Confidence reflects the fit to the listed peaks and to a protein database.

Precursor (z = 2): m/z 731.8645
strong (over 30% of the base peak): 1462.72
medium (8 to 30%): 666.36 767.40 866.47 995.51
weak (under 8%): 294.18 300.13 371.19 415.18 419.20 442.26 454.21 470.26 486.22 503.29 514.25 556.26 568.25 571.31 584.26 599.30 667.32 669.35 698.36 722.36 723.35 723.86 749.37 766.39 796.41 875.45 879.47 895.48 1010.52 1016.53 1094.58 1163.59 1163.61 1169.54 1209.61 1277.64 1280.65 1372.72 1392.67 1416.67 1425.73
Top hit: GQNFHLVVNC[Carbamidomethyl]FK - 99%
Modified residues: carbamidomethylation on C10
Elemental formula: C66H99N19O17S
Calculated mass: 1461.7187 Da
Precursor error: -2.9 ppm
Bond coverage: 9 of 11
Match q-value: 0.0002
Order not fixed by the main ion series: G1-Q2, F11-K12
Explained peaks: 294.18 = y2, 454.21 = y3, 568.25 = y4, 667.32 = y5, 766.39 = y6, 879.47 = y7, 1016.53 = y8, 1163.61 = y9, 1277.64 = y10, 300.13 = b3, 584.26 = b5, 796.41 = b7, 895.48 = b8, 1169.54 = b10, 556.26 = a5, 723.35 = precursor-NH3++, 1462.72 = precursor

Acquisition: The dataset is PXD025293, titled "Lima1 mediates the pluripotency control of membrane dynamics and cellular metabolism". The sample was obtained from Mus musculus. Conditions of this sample: treatment: proximity-dependent biotinylation of Lima1 interactors; extract: anti-biotin antibody enrichment of biotinylated peptides. Peptides were produced with trypsin as the protease. The mass spectrometer used for acquisition was timsTOF Pro. The software merged each recognised isotope cluster into one peak at charge 1.